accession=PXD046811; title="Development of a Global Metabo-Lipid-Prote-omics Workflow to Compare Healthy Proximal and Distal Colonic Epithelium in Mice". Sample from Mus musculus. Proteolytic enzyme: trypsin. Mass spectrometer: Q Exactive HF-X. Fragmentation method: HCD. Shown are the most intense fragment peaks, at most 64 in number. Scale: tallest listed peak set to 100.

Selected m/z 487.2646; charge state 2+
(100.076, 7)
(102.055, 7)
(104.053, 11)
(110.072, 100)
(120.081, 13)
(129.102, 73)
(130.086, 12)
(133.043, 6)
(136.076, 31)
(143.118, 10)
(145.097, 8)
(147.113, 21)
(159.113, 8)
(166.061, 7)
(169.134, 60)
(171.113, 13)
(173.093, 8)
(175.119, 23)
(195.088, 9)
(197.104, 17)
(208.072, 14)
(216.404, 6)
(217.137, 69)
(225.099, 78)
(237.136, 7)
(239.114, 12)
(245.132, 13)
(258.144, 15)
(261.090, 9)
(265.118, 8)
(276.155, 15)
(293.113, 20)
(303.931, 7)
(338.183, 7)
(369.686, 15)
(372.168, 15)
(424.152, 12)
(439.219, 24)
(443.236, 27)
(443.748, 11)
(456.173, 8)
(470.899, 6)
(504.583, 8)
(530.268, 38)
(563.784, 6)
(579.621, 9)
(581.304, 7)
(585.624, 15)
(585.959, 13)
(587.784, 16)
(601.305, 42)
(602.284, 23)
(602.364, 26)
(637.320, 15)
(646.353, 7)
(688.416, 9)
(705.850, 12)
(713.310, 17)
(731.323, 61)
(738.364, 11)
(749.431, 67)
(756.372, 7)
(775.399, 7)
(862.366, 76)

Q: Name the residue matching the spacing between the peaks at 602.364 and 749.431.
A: The distance between the peaks is 147.067, which fits the residue mass of phenylalanine (F), 147.068.

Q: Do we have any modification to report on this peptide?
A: None to report.

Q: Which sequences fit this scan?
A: SHFSVIGAR, 0.99

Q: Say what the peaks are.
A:
110.072: immonium H
225.099: b_2
749.431: y_7
602.364: y_6
175.119: y_1
197.104: a_2
372.168: b_3
120.081: immonium F
443.748: y_8++
Probably mixed in: IMEYYEK, charge 2, m/z 488.23; its peaks: y_1 147.113, b_2 245.132, y_2 276.155, y_3 439.219, y_4 602.284, y_5 731.323, y_6 862.366